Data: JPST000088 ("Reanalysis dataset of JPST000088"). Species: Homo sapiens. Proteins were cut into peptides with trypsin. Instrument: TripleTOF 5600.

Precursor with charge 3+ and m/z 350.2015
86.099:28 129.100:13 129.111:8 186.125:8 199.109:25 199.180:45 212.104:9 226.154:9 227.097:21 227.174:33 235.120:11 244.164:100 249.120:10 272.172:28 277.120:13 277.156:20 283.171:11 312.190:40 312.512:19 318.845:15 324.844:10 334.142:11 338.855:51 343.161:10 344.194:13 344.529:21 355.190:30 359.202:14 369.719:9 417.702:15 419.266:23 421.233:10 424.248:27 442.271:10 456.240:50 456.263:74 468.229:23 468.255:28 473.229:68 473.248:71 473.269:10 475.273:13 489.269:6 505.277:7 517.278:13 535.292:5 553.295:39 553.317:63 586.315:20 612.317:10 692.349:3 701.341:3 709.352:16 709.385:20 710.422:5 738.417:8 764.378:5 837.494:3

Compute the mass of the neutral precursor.
Neutral mass = 3 × (m/z − 1.00728) = 1047.583 Da.

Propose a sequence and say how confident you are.
  NPVGKPPSPR, 0.99

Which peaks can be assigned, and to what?
212.10 b2
272.17 y2
277.16 y5++
283.17 a3
312.19 y9+++
344.19 parent-H2O+++
344.53 parent-NH3+++
359.20 y3
369.72 y7++
456.26 y4
535.29 y5-H2O
553.32 y5
738.42 y7
837.49 y8